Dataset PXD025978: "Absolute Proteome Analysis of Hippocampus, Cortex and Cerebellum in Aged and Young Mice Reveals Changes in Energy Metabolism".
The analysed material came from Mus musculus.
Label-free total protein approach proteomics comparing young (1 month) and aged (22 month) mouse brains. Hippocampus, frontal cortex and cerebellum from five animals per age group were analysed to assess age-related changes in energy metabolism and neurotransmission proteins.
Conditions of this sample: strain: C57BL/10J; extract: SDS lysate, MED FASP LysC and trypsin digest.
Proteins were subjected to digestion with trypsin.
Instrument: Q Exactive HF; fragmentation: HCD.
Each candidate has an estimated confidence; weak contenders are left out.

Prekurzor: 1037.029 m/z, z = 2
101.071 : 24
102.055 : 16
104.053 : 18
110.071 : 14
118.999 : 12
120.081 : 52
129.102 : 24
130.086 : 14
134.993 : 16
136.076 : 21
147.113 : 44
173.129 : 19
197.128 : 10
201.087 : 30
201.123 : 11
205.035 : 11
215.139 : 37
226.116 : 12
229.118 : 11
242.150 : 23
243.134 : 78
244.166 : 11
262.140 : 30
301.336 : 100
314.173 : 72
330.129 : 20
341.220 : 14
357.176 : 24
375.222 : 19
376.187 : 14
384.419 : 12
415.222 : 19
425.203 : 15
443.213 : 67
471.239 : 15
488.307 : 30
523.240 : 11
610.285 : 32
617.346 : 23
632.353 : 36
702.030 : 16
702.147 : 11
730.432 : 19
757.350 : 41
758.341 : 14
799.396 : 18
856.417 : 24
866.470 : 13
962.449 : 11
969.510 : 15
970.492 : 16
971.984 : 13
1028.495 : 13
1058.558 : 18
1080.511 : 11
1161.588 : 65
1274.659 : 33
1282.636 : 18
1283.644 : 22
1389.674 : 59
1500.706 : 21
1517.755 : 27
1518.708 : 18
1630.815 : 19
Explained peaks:
- y1 +K, 147.113
- y2 +D, 262.140
- y3 +L, 375.222
- y4 +L, 488.307
- y5 +E, 617.346
- y6 +L, 730.432
- y9 +NDV, 1058.558
- y10 +C, 1161.588
- y11 +I, 1274.659
- y12 +D, 1389.674
- y13 +Q, 1517.755
- y14 +L, 1630.815
- b2 +IE, 243.134
- b3 +A, 314.173
- b4 +E, 443.213
- b7 +LQD, 799.396
- y1-18, 129.102
- y1-17, 130.086
- y13-17, 1500.706
- y17-17(2+), 971.984
- b4-18, 425.203
- a2, 215.139
- precursor-17(2+), 1028.495
- internal-EA, 201.087
- internal-DI-28, 201.123
- internal-DI, 229.118
- internal-LQ, 242.150
- internal-EAE, 330.129
- internal-LQD, 357.176
- imm Q, 101.071
- imm E, 102.055
Candidates, best first:
1. IEAELQDICNDVLELLDK - 99%
Theoretical neutral mass: 2072.0347 Da; Matched intensity: 57%; Bond coverage: 14 of 17; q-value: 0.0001; Protein: 14-3-3 protein beta/alpha (Ywhab, Q9CQV8); Position in protein: 88-105; Species: Mus musculus; Precursor neutral mass: 2072.043 Da; Order not fixed by the main ion series: I1-E2, N10-V12